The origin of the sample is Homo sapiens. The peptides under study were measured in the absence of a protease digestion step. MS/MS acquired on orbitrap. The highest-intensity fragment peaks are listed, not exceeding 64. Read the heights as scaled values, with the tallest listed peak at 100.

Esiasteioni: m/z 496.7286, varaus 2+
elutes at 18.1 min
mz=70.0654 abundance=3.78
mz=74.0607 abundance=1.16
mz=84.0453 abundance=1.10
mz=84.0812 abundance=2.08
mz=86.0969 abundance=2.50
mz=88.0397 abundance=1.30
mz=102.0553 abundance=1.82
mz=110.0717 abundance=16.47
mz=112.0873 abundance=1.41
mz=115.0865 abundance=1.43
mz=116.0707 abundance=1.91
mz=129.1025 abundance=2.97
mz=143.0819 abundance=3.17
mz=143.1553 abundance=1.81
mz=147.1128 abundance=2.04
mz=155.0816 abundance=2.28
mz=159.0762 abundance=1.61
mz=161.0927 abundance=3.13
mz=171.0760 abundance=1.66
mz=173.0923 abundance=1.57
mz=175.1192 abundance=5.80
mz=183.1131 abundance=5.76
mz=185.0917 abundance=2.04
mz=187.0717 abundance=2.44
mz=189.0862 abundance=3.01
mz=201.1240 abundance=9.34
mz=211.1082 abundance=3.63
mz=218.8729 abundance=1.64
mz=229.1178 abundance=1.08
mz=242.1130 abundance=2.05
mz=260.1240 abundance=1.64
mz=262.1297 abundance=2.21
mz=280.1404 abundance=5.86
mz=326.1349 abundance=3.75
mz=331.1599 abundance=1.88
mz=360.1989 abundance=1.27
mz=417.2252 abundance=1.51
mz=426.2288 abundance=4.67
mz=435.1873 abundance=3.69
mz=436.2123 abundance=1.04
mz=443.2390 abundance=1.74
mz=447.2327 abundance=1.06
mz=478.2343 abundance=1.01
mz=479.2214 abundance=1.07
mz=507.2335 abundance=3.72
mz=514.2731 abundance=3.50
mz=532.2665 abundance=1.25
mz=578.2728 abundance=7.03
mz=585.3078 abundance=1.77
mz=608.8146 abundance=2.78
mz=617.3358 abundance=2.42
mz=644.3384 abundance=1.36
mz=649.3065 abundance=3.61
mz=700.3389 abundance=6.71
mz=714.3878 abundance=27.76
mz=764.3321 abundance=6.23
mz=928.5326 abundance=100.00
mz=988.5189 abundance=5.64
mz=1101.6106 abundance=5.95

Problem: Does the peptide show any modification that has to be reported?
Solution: Yes, this peptide has oxidation on M6.

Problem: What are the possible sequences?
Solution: EVDAAM[Oxidation]NAR
Conf.: 99%

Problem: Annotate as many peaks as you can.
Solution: 84.0453 [E-H2O immonium], 88.0397 [D immonium], 102.0553 [a1], 112.0873 [R-NH3 immonium], 175.1192 [y1], 201.1240 [a2], 211.1082 [b2-H2O], 229.1178 [b2], 326.1349 [b3-H2O], 360.1989 [y3], 507.2335 [y4], 514.2731 [y5-CH4SO], 578.2728 [y5], 585.3078 [y6-CH4SO], 649.3065 [y6], 700.3389 [y7-CH4SO], 764.3321 [y7]